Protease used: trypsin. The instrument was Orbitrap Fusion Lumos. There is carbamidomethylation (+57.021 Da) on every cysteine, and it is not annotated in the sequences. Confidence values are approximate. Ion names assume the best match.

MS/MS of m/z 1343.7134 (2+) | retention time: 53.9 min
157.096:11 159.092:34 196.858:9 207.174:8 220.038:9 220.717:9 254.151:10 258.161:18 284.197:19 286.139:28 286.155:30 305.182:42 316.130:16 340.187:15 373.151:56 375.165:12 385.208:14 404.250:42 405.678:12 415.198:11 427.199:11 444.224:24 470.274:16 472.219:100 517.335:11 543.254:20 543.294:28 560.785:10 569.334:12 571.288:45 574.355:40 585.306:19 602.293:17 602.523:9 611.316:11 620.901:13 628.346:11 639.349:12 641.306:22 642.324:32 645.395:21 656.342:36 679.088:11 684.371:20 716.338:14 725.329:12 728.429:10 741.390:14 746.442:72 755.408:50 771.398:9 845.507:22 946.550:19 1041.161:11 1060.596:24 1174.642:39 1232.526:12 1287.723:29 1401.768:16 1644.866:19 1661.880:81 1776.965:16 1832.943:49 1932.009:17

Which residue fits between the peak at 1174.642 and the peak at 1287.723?
With a residue mass of 113.084, leucine or isoleucine (L/I) matches the gap of 113.081.

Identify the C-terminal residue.
Residue: lysine (K).

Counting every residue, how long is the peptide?
26 residues in total.

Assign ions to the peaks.
m/z 305.182: y3 +SAK
m/z 404.250: y4 +V
m/z 517.335: y5 +I
m/z 574.355: y6 +G
m/z 645.395: y7 +A
m/z 746.442: y8 +T
m/z 845.507: y9 +V
m/z 946.550: y10 +T
m/z 1060.596: y11 +N
m/z 1174.642: y12 +N
m/z 1287.723: y13 +L
m/z 1401.768: y14 +N
m/z 1661.880: y16 +PY
m/z 1832.943: y18 +GN
m/z 1932.009: y19 +V
m/z 157.096: b2 +VG
m/z 286.139: b3 +E
m/z 472.219: b4 +W
m/z 571.288: b5 +V
m/z 684.371: b6 +I
m/z 755.408: b7 +A
m/z 728.429: y8-H2O
m/z 1644.866: y16-NH3
m/z 444.224: a4
m/z 543.294: a5
m/z 258.161: internal-WV-CO
m/z 284.197: internal-VIA
m/z 286.155: internal-WV
m/z 316.130: internal-EW
m/z 373.151: internal-GEW
m/z 375.165: internal-NPY
m/z 415.198: internal-EWV
m/z 470.274: internal-WVIA
m/z 602.293: internal-PYNLN
m/z 716.338: internal-PYNLNN
m/z 159.092: immonium W

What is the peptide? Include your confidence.
VGEWVIAVGNPYNLNNTVTAGIVSAK - firm, 99%

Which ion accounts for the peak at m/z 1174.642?
That's y12 at m/z 1174.642, in other words the last 12 residues (NNTVTAGIVSAK), charge 1+.

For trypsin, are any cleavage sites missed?
It has none.

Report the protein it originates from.
Deoxyribonuclease HsdR (CTM58_00670, A0A2M8TS53), residues 175 to 200; the same sequence is also encoded elsewhere (other genes: 8).